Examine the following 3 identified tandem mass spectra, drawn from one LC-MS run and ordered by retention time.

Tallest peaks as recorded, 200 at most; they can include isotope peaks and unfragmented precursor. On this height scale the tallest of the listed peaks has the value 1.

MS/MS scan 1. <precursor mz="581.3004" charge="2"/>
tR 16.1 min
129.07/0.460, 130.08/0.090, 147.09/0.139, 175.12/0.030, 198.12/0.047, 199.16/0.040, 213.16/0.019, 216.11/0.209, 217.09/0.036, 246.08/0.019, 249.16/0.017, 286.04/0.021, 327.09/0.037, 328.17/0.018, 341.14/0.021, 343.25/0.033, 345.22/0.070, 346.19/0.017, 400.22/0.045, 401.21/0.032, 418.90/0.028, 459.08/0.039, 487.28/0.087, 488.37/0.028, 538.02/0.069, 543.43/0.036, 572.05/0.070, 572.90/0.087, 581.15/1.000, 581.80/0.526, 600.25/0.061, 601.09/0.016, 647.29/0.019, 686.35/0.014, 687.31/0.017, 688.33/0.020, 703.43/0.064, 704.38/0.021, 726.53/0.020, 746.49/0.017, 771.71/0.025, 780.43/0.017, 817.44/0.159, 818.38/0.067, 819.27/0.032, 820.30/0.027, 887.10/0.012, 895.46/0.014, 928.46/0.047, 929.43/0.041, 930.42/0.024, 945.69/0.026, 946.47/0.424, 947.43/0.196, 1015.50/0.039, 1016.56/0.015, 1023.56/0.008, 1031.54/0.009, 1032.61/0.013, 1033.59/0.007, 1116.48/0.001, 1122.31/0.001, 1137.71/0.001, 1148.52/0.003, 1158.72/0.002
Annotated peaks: 147.09 = y1; 246.08 = y2; 343.25 = y3; 400.22 = y4; 487.28 = y5; 600.25 = y6; 703.43 = y7; 817.44 = y8; 946.47 = y9; 538.02 = y10^2; 216.11 = b2; 345.22 = b3; 459.08 = b4; 1015.50 = b10; 129.07 = y1-H2O; 686.35 = y7-NH3; 928.46 = y9-H2O; 198.12 = b2-H2O; 327.09 = b3-H2O; 647.29 = a6; 572.05 = prec-H2O^2; 488.37 = y5 13C; 601.09 = y6 13C; 704.38 = y7 13C; 818.38 = y8 13C; 947.43 = y9 13C; 1016.56 = b10 13C
Candidate sequences:
1. SKENCISGPVK (fairly confident)
Taxon: Homo sapiens

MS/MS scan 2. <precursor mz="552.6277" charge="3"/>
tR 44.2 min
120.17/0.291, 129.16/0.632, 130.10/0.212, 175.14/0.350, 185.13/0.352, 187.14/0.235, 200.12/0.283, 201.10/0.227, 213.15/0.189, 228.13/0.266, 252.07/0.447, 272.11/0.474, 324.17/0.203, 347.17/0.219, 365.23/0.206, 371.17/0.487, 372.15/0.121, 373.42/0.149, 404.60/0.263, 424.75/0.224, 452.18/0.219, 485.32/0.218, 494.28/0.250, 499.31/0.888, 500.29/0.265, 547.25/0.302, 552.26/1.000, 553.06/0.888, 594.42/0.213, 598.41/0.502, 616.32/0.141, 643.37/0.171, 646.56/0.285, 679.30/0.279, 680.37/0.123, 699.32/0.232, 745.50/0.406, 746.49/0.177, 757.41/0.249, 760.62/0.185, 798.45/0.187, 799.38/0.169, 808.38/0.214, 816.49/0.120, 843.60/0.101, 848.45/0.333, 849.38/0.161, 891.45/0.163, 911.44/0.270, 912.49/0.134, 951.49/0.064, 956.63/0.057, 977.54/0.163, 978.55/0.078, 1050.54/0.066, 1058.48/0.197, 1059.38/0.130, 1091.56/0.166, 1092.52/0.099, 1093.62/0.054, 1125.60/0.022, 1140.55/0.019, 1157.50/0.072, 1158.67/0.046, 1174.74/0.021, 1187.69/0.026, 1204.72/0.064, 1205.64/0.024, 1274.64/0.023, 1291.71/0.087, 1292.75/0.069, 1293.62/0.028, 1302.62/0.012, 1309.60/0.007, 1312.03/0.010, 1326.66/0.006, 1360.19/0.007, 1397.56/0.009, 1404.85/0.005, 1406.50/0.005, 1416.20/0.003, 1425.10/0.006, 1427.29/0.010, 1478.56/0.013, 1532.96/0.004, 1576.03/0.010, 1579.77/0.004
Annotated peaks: 175.14 = y1; 272.11 = y2; 371.17 = y3; 499.31 = y4; 598.41 = y5; 745.50 = y6; 373.42 = y6^2; 848.45 = y7; 424.75 = y7^2; 977.54 = y8; 1091.56 = y9; 1204.72 = y10; 1291.71 = y11; 646.56 = y11^2; 252.07 = b2; 365.23 = b3; 452.18 = b4; 679.30 = b6; 808.38 = b7; 404.60 = b7^2; 911.44 = b8; 1058.48 = b9; 1157.50 = b10; 643.37 = b11^2; 1187.69 = y10-NH3; 1274.64 = y11-NH3; 347.17 = b3-H2O; 1140.55 = b10-NH3; 120.17 = imm F; 372.15 = y3 13C; 500.29 = y4 13C; 680.37 = b6 13C; 746.49 = y6 13C; 849.38 = y7 13C; 912.49 = b8 13C; 978.55 = y8 13C; 1059.38 = b9 13C; 1092.52 = y9 13C; 1158.67 = b10 13C; 1205.64 = y10 13C; 1292.75 = y11 13C
Candidate sequences:
1. HNLSLNECFVKVPR (fairly confident)

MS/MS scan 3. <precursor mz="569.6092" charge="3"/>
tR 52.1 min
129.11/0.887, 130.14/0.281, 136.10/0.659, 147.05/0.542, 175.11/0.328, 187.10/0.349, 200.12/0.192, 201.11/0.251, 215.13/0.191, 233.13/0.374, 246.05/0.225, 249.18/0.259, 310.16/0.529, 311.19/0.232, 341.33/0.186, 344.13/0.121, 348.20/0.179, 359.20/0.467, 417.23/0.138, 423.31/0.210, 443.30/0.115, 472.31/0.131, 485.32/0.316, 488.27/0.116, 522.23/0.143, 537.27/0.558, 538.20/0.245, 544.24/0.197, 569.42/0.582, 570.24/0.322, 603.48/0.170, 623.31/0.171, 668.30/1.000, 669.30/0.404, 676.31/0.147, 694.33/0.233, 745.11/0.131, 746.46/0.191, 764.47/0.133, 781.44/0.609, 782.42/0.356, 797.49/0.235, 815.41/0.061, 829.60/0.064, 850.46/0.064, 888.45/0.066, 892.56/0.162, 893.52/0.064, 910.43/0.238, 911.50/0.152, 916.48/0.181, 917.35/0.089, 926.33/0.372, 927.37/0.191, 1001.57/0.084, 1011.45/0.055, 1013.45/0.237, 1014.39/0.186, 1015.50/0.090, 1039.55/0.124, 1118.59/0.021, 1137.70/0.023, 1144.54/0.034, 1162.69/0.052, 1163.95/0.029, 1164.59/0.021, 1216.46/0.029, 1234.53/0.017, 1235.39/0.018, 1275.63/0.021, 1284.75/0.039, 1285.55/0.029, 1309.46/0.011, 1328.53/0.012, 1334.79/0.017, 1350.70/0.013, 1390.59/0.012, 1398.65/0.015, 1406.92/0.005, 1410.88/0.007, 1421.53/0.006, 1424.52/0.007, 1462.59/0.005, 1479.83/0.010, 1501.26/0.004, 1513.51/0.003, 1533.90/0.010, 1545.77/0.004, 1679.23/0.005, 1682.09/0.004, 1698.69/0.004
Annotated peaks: 147.05 = y1; 310.16 = y2; 423.31 = y3; 537.27 = y4; 668.30 = y5; 781.44 = y6; 910.43 = y7; 1013.45 = y8; 359.20 = b3; 522.23 = b4; 623.31 = b5; 694.33 = b6; 926.33 = b8; 1039.55 = b9; 129.11 = y1-H2O; 764.47 = y6-NH3; 676.31 = b6-H2O; 1011.45 = a9; 136.10 = imm Y; 538.20 = y4 13C; 669.30 = y5 13C; 782.42 = y6 13C; 911.50 = y7 13C; 927.37 = b8 13C; 1014.39 = y8 13C
Candidate sequences:
1. TKEYTACELMNIYK (fairly confident)
Taxon: Homo sapiens

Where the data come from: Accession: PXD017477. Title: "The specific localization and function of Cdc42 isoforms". The sample analysed here came from Homo sapiens. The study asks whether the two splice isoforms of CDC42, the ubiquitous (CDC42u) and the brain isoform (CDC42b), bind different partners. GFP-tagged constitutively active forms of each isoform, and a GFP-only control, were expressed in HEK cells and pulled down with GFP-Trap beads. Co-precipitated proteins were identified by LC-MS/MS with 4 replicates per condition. Recorded for this sample: strain: HEK; material: cell lysate; extract: GFP-Trap immunoprecipitation, on-bead trypsin/LysC digest; time: 2 days after transfection. Proteins were cut into peptides with trypsin. These are HCD spectra acquired on Orbitrap Fusion. MS2 resolution: low (0.5 m/z tolerance).